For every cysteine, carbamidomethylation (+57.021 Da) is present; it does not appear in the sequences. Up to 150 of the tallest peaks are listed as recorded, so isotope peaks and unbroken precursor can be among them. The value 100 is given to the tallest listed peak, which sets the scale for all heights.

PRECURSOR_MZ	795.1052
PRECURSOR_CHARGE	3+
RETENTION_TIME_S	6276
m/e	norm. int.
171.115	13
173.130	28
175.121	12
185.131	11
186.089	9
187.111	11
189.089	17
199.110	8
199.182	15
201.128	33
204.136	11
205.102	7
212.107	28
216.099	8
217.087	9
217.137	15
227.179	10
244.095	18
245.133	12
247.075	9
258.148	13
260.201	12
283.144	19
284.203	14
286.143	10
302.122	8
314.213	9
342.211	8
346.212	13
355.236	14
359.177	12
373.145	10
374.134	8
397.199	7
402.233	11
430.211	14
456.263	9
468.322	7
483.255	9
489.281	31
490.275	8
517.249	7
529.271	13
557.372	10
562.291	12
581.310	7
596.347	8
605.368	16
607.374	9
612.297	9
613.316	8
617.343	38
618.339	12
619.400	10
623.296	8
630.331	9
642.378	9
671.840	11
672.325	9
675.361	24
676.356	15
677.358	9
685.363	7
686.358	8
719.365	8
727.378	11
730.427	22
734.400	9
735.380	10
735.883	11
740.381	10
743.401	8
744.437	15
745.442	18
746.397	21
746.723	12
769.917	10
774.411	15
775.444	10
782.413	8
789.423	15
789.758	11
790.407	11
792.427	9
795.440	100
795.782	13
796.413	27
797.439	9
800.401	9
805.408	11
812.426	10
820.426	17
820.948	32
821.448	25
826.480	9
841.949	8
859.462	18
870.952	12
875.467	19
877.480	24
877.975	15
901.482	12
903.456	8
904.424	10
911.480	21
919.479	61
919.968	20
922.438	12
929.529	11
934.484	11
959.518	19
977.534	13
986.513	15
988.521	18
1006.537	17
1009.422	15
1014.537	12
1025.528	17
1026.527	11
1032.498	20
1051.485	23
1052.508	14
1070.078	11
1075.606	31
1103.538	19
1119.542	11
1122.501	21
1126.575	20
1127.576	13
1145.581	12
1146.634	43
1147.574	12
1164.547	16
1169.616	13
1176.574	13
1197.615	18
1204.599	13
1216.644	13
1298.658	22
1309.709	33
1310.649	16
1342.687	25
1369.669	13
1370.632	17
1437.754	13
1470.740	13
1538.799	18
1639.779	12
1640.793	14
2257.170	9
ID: FPNASLIGLTATATNHVLTDAQK
Conf.: 99%
Modified residues: none | Monoisotopic mass: 2382.2543 Da | Precursor error: +16.5 ppm | Intensity explained: 23% | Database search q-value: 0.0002 | Protein: ATP-dependent DNA helicase Q1 (RECQL, P46063) | Position in protein: 245-267 | Neutral mass: 2382.294 Da
Assignments: y3 (346.21), y5 (562.29), y6 (675.36), y8 (911.48), y9 (1025.53), y10 (1126.58), y11 (1197.62), y12 (1298.66), y13^2+ (685.36), y14 (1470.74), y14^2+ (735.88), y15^2+ (792.43), y16^2+ (820.95), y17^2+ (877.48), y19^2+ (977.53), y21^2+ (1070.08), b2 (245.13), b3 (359.18), b4 (430.21), b5 (517.25), b6 (630.33), b7 (743.40), b16^2+ (805.41), y2-NH3 (258.15), y13-H2O^2+ (676.36), y14-NH3^2+ (727.38), y16-NH3^2+ (812.43), b8-H2O (782.41), b12-NH3 (1169.62), a2 (217.14), parent-NH3^3+ (789.42), PNASL internal (483.26), parent-NH3^3+ iso1 (789.76), y16^2+ iso1 (821.45), y17^2+ iso1 (877.98), y9 iso1 (1026.53), y10 iso1 (1127.58)

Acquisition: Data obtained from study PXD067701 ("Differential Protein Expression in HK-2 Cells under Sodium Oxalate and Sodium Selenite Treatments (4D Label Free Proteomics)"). Organism: Homo sapiens. Conditions of this sample: strain: HK-2; material: cells; treatment: sodium oxalate. Proteolytic enzyme: trypsin. Instrument = Q Exactive; fragmentation = HCD.